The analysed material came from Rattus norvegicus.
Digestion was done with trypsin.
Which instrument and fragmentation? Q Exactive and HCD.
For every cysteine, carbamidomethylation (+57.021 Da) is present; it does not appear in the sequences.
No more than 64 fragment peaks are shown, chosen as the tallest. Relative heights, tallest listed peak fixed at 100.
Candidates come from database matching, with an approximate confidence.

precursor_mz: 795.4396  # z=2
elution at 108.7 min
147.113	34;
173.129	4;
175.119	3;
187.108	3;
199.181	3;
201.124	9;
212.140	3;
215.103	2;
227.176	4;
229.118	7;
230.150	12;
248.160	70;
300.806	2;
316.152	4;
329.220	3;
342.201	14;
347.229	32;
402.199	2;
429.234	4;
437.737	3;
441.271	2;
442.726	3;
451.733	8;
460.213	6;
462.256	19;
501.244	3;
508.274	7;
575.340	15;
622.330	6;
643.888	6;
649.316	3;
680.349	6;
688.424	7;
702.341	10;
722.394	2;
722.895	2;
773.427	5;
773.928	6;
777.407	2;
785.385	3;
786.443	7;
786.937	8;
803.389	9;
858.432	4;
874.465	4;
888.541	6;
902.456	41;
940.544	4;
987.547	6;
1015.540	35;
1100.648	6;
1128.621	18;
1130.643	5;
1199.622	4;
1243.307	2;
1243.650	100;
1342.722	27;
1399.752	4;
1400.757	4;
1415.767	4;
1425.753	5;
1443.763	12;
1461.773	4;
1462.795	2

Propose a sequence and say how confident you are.
1) TSDRLETVILDVTK: 99%

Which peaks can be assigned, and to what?
* 147.113 = y1
* 173.129 = int TV-CO
* 187.108 = int DV-CO
* 199.181 = int IL-CO
* 201.124 = int TV
* 215.103 = int DV
* 227.176 = int IL
* 229.118 = int LD
* 230.150 = y2-H2O
* 248.160 = y2
* 316.152 = int DVT
* 329.220 = y3-H2O
* 342.201 = int ILD
* 347.229 = y3
* 402.199 = b7 2+
* 429.234 = int LDVT
* 441.271 = int VILD
* 442.726 = b8-H2O 2+
* 451.733 = b8 2+
* 460.213 = b4
* 462.256 = y4
* 508.274 = b9 2+
* 575.340 = y5
* 622.330 = b11 2+
* 643.888 = y11 2+
* 688.424 = y6
* 702.341 = b6
* 722.394 = b13 2+
* 722.895 = b13 2+ 13C
* 785.385 = b7-H2O
* 803.389 = b7
* 874.465 = a8
* 888.541 = y8
* 902.456 = b8
* 987.547 = a9
* 1015.540 = b9
* 1128.621 = b10
* 1243.650 = b11
* 1342.722 = b12
* 1415.767 = a13
* 1425.753 = b13-H2O
* 1443.763 = b13

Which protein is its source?
Retinol dehydrogenase 7 (Rdh7, P55006), residues 73 to 86; the same sequence is also encoded elsewhere (other genes: 3).